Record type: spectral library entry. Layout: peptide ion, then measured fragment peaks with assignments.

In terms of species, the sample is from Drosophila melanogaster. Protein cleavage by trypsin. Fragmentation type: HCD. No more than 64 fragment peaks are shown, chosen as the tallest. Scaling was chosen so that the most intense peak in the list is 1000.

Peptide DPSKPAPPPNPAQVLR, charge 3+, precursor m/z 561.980
Peak: 683.423 / 1000 <y6>
Peak: 894.531 / 511
Peak: 209.735 / 352
Peak: 347.184 / 302 <b7²⁺>
Peak: 596.306 / 237 <b6>
Peak: 693.360 / 227 <b7>
Peak: 515.333 / 193 <y4>
Peak: 765.412 / 185
Peak: 185.093 / 179 <a2>
Peak: 808.435 / 178
Peak: 661.349 / 175
Peak: 395.710 / 171 <b8²⁺>
Peak: 887.444 / 167
Peak: 129.103 / 167
Peak: 797.466 / 162 <y7>
Peak: 586.371 / 160 <y5>
Peak: 175.120 / 155 <y1>
Peak: 1008.498 / 152
Peak: 530.306 / 132
Peak: 120.082 / 126
Peak: 136.077 / 126
Peak: 303.402 / 123
Peak: 894.452 / 119
Peak: 406.210 / 118 <internal PPPN>
Peak: 228.135 / 118 <internal QV>
Peak: 790.391 / 114
Peak: 169.098 / 112 <internal PA>
Peak: 444.226 / 111
Peak: 496.290 / 110 <y9²⁺>
Peak: 991.573 / 110 <y9>
Peak: 141.103 / 109 <internal PA-CO>
Peak: 227.103 / 101
Peak: 213.088 / 97 <b2>
Peak: 678.380 / 97
Peak: 1001.508 / 92 <b10>
Peak: 309.157 / 88 <internal PPN>
Peak: 333.187 / 83
Peak: 342.215 / 83 <y6²⁺>
Peak: 764.408 / 79
Peak: 115.087 / 78
Peak: 207.114 / 78
Peak: 481.280 / 74 <internal PSKPA>
Peak: 199.109 / 72
Peak: 209.723 / 71
Peak: 212.104 / 71 <internal PN>
Peak: 677.377 / 63
Peak: 147.113 / 61
Peak: 387.273 / 57 <y3>
Peak: 211.109 / 57
Peak: 381.712 / 55
Peak: 235.109 / 54
Peak: 893.454 / 54
Peak: 311.665 / 53
Peak: 666.396 / 52 <y6-NH3>
Peak: 183.114 / 50
Peak: 877.493 / 50 <y8-NH3>
Peak: 303.113 / 49
Peak: 578.333 / 49 <internal PSKPAP>
Peak: 167.082 / 47
Peak: 297.157 / 47 <internal PAQ>
Peak: 525.270 / 47 <b5>
Peak: 544.816 / 47 <y10²⁺>
Peak: 288.204 / 47 <y2>
Peak: 249.088 / 46
Confidence in the match: secure, 99%

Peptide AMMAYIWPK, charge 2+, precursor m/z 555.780
Peak: 120.082 / 1000
Peak: 127.087 / 407
Peak: 175.091 / 323 <a2>
Peak: 244.167 / 283 <y2>
Peak: 209.596 / 273
Peak: 267.150 / 220
Peak: 203.086 / 207 <b2>
Peak: 442.279 / 188
Peak: 430.247 / 149 <y3>
Peak: 104.054 / 146 <imm M>
Peak: 777.433 / 141 <y6>
Peak: 219.150 / 126
Peak: 815.507 / 102
Peak: 147.114 / 100 <y1>
Peak: 908.475 / 98 <y7>
Peak: 129.103 / 97 <y1-H2O>
Peak: 366.150 / 97 <internal MAY>
Peak: 706.395 / 89 <y5>
Peak: 303.393 / 83
Peak: 159.092 / 82 <imm W>
Peak: 136.076 / 81 <imm Y>
Peak: 627.430 / 79
Peak: 175.120 / 75
Peak: 209.584 / 72
Peak: 348.193 / 69 <internal AYI>
Peak: 584.381 / 66
Peak: 211.145 / 65
Peak: 317.220 / 62
Peak: 479.236 / 59 <internal MAYI>
Peak: 235.109 / 58
Peak: 183.150 / 57
Peak: 110.072 / 54
Peak: 626.426 / 53
Peak: 553.312 / 49
Peak: 130.087 / 48 <y1-NH3>
Peak: 310.213 / 46
Peak: 115.087 / 45
Peak: 232.142 / 44
Peak: 226.156 / 42 <y2-H2O>
Peak: 814.502 / 41
Peak: 334.127 / 41 <b3>
Peak: 543.331 / 39 <y4>
Peak: 295.145 / 36
Peak: 235.094 / 35
Peak: 416.288 / 34
Peak: 534.273 / 34 <internal AYIW>
Peak: 597.301 / 29
Peak: 294.182 / 29
Peak: 345.226 / 29
Peak: 143.082 / 28
Peak: 498.293 / 28
Peak: 665.318 / 28
Peak: 204.136 / 27
Peak: 247.145 / 27
Peak: 289.106 / 26
Peak: 571.322 / 26
Peak: 962.578 / 26
Peak: 130.066 / 26
Peak: 102.056 / 25
Peak: 120.087 / 25
Peak: 103.055 / 23
Peak: 170.061 / 23
Peak: 685.363 / 22
Peak: 209.577 / 22
Confidence in the match: secure, 99%

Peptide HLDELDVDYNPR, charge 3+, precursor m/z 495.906
Peak: 664.307 / 1000 <y5>
Peak: 549.281 / 907 <y4>
Peak: 723.334 / 896 <b6>
Peak: 129.103 / 771
Peak: 136.076 / 720 <imm Y>
Peak: 110.072 / 620 <imm H>
Peak: 120.082 / 612
Peak: 175.120 / 605 <y1>
Peak: 303.410 / 604
Peak: 303.388 / 505
Peak: 133.065 / 471
Peak: 251.151 / 433 <b2>
Peak: 169.135 / 421
Peak: 794.431 / 415
Peak: 272.173 / 387 <y2>
Peak: 473.285 / 360
Peak: 255.146 / 359 <y2-NH3>
Peak: 147.113 / 350
Peak: 763.379 / 302 <y6>
Peak: 442.280 / 281
Peak: 644.318 / 279
Peak: 187.145 / 264
Peak: 543.328 / 258
Peak: 218.151 / 256
Peak: 130.087 / 245
Peak: 673.649 / 239
Peak: 386.216 / 233 <y3>
Peak: 608.308 / 232 <b5>
Peak: 456.295 / 207
Peak: 586.371 / 198
Peak: 187.109 / 195 <internal DV-CO>
Peak: 215.104 / 182 <internal DV>
Peak: 223.156 / 180 <a2>
Peak: 185.165 / 179
Peak: 197.129 / 179
Peak: 158.093 / 173 <y1-NH3>
Peak: 348.167 / 172 <b3-H2O>
Peak: 201.124 / 171 <internal LD-CO>
Peak: 680.387 / 169
Peak: 902.437 / 167
Peak: 210.027 / 165
Peak: 244.167 / 149
Peak: 251.103 / 148
Peak: 673.582 / 143
Peak: 588.310 / 141
Peak: 102.056 / 139 <imm E>
Peak: 878.401 / 139 <y7>
Peak: 369.190 / 136 <y3-NH3>
Peak: 143.119 / 130
Peak: 659.354 / 128
Peak: 366.180 / 116 <b3>
Peak: 171.113 / 115
Peak: 199.181 / 114
Peak: 490.302 / 111
Peak: 221.130 / 111
Peak: 274.188 / 110
Peak: 705.325 / 109 <b6-H2O>
Peak: 115.087 / 107
Peak: 359.243 / 107
Peak: 104.054 / 105
Peak: 229.119 / 103 <internal LD>
Peak: 127.087 / 102
Peak: 596.818 / 101
Peak: 397.718 / 100
Confidence in the match: secure, 99%

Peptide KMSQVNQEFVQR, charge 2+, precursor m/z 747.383
Peak: 210.030 / 1000
Peak: 129.103 / 632
Peak: 1234.618 / 464 <y10>
Peak: 920.461 / 391 <y7>
Peak: 303.398 / 353
Peak: 210.043 / 324
Peak: 1019.531 / 260 <y8>
Peak: 1365.665 / 239 <y11>
Peak: 175.120 / 230 <y1>
Peak: 136.076 / 173
Peak: 283.145 / 164
Peak: 120.082 / 146 <imm F>
Peak: 1147.585 / 146 <y9>
Peak: 806.419 / 131 <y6>
Peak: 303.179 / 121 <y2>
Peak: 697.840 / 114
Peak: 549.316 / 109 <y4>
Peak: 678.360 / 104 <y5>
Peak: 1084.535 / 78
Peak: 204.135 / 76
Peak: 260.144 / 73 <b2>
Peak: 101.072 / 71 <imm Q>
Peak: 1083.537 / 71
Peak: 729.362 / 66
Peak: 147.113 / 64
Peak: 101.108 / 61 <a1>
Peak: 903.424 / 60
Peak: 574.302 / 60 <b5>
Peak: 104.054 / 60 <imm M>
Peak: 315.168 / 58 <internal SQV>
Peak: 1171.122 / 57
Peak: 122.185 / 57
Peak: 141.103 / 57
Peak: 110.072 / 56
Peak: 647.285 / 56
Peak: 1012.505 / 55
Peak: 660.174 / 55
Peak: 518.684 / 55
Peak: 311.140 / 55
Peak: 770.402 / 53
Peak: 156.623 / 53
Peak: 171.113 / 52
Peak: 313.110 / 51
Peak: 120.048 / 51
Peak: 387.242 / 50
Peak: 175.545 / 45
Peak: 215.123 / 43
Peak: 106.519 / 43
Peak: 395.547 / 43
Peak: 166.752 / 41
Confidence in the match: secure, 99%